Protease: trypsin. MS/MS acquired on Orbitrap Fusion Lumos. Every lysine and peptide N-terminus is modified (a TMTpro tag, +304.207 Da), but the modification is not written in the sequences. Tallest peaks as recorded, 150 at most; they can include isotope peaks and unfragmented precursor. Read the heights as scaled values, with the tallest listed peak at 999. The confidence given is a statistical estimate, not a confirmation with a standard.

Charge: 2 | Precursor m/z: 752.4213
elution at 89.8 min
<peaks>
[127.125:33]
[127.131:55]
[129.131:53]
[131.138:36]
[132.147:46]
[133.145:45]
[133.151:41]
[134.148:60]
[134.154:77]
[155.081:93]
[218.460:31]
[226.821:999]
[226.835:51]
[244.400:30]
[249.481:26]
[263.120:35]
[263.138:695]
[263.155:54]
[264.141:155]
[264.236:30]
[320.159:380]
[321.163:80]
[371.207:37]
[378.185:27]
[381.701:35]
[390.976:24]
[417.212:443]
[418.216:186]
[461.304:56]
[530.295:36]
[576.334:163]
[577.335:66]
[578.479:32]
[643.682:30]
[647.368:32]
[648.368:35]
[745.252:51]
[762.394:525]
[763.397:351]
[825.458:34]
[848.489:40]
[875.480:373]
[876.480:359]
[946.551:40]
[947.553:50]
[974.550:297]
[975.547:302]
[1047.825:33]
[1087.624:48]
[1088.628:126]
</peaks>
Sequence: GVDADIVLPGPF
Est. probability: 99%
Lower-ranked matches: none in contention
Intensity explained: 74%
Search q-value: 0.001
From protein: Tail-specific protease (prc, Q6MP94)
Position in protein: 518-529
Taxon: Bdellovibrio bacteriovorus
Observed mass: 1502.828 Da
Order not fixed by the main ion series: G1-V2, P11-F12
Fragment annotation: 263.138 (y2); 320.159 (y3); 417.212 (y4); 530.295 (y5); 461.304 (b2); 576.334 (b3); 647.368 (b4); 762.394 (b5); 875.480 (b6); 974.550 (b7); 1087.624 (b8); 946.551 (a7); 155.081 (int(PG)); 127.125 (reporter); 127.131 (reporter); 129.131 (reporter); 131.138 (reporter); 132.147 (reporter); 133.145 (reporter); 133.151 (reporter); 134.148 (reporter); 134.154 (reporter); 264.141 (y2 iso1); 321.163 (y3 iso1); 418.216 (y4 iso1); 577.335 (b3 iso1); 763.397 (b5 iso1); 876.480 (b6 iso1); 975.547 (b7 iso1)